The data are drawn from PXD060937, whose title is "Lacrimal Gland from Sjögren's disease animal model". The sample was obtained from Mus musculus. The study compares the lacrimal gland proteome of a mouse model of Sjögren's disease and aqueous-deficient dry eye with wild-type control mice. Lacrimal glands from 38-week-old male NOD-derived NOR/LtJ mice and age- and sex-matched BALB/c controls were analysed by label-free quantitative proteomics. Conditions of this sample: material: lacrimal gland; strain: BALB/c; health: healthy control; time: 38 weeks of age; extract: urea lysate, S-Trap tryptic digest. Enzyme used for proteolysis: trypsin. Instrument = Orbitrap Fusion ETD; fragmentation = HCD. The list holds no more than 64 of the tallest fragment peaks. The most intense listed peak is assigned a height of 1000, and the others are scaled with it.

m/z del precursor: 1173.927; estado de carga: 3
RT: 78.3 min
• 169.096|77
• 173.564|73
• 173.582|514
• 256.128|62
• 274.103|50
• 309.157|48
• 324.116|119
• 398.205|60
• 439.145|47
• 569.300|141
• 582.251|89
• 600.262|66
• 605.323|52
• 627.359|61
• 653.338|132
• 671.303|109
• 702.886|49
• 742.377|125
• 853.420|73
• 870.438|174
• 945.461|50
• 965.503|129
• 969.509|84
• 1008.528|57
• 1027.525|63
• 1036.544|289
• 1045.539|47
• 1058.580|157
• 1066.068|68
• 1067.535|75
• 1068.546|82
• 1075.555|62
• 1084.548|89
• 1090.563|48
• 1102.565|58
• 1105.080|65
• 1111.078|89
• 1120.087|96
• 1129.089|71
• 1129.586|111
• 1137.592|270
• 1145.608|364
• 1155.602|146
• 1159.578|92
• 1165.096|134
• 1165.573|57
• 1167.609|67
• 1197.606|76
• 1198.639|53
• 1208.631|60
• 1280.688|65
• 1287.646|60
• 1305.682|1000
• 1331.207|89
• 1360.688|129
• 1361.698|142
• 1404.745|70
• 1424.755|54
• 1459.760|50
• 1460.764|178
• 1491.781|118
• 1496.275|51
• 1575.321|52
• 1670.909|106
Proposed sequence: GDTPASAASTGAAQIISAAGDTLSVPAPAVQHEDTIK via the M+1 peak [0.40]; GDTPASAASTGAAQ(deam)IISAAGDTLSVPAPAVQHEDTIK [0.10]
The 1 Da shift has two readings: isotope or deamidation.
Neutral mass: 3518.759 Da (M+1 peak)
Peak identities for the leading candidate:
m/z 1305.68: y12
m/z 1137.59: y10
m/z 870.44: y7
m/z 569.30: y10^2+
m/z 653.34: y12^2+
m/z 742.38: y6
m/z 1491.78: y14
m/z 671.30: b8
m/z 582.25: b7-H2O
m/z 969.51: y8
m/z 853.42: y7-NH3
m/z 1404.75: y13
m/z 1167.61: p-H2O^3+
m/z 600.26: b7
m/z 256.13: internal PAS
m/z 1208.63: y11
m/z 1287.65: y12-H2O
m/z 398.21: internal PASAA
m/z 1424.76: y29^2+
m/z 605.32: y5
m/z 274.10: b3
m/z 702.89: y13^2+
m/z 1045.54: y21-NH3^2+